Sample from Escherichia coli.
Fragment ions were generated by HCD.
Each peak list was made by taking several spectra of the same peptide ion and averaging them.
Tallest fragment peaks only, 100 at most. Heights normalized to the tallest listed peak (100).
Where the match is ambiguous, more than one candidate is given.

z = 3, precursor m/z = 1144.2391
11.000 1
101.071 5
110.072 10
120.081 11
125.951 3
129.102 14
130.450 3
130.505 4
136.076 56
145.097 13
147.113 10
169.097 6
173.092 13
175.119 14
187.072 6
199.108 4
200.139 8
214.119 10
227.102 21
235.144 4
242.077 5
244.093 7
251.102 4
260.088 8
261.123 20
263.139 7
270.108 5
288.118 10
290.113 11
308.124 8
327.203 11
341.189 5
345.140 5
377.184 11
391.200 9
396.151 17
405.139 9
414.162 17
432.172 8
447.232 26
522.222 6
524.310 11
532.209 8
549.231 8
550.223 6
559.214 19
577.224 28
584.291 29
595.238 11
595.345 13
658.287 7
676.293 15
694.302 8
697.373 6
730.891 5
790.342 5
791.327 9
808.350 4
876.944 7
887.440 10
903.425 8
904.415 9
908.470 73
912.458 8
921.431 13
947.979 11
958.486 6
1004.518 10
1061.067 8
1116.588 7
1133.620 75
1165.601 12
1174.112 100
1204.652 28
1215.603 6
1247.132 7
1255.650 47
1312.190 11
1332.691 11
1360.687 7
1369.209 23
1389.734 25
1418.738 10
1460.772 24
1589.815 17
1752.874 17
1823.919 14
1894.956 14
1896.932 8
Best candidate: TADGSYVNLYPELLAAYEAGQAPKPNIHGNTR
Probability: 0.99
Next best: none close
Formula: C152H232N42O49; Monoisotopic mass: 3429.6953 Da; Bonds covered: 24 of 31; Protein match: Alpha-galactosidase (melA, P06720); Residues: 214-245; Protein's organism: Escherichia coli; Order not fixed by the main ion series: T1-A2, P11-E12, G20-Q21, P23-K24, P25-N26, G29-T31
Fragment ions: 175.12 (y1+); 447.23 (y4+); 584.29 (y5+); 697.37 (y6+); 908.47 (y8+); 1133.62 (y10+); 1204.65 (y11+); 1389.73 (y13+); 1460.77 (y14+); 730.89 (y14++); 1589.82 (y15+); 1752.87 (y16+); 876.94 (y16++); 1823.92 (y17+); 912.46 (y17++); 1894.96 (y18+); 947.98 (y18++); 1004.52 (y19++); 1061.07 (y20++); 1174.11 (y22++); 1255.65 (y23++); 1312.19 (y24++); 1369.21 (y25++); 1418.74 (y26++); 173.09 (b2+); 288.12 (b3+); 345.14 (b4+); 432.17 (b5+); 595.24 (b6+); 694.30 (b7+); 808.35 (b8+); 921.43 (b9+); 1116.59 (y10-NH3+); 1165.60 (y22-NH3++); 1247.13 (y23-NH3++); 1360.69 (y25-NH3++); 270.11 (b3-H2O+); 414.16 (b5-H2O+); 577.22 (b6-H2O+); 676.29 (b7-H2O+); 790.34 (b8-H2O+); 791.33 (b8-NH3+); 903.43 (b9-H2O+); 904.42 (b9-NH3+); 145.10 (a2+); 169.10 (internal-AP); 187.07 (internal-AD); 199.11 (internal-PE-CO); 214.12 (internal-VN); 227.10 (internal-PE); 235.14 (internal-YV-CO); 242.08 (internal-DGS-H2O); 244.09 (internal-ADG); 251.10 (internal-SY); 260.09 (internal-DGS); 261.12 (internal-YP); 263.14 (internal-YV); 290.11 (internal-GSY-H2O); 308.12 (internal-GSY); 327.20 (internal-VNL); 377.18 (internal-YVN); 391.20 (internal-NLY); 524.31 (internal-PELLA); 595.35 (internal-PELLAA); 101.07 (immonium Q); 110.07 (immonium H); 136.08 (immonium Y)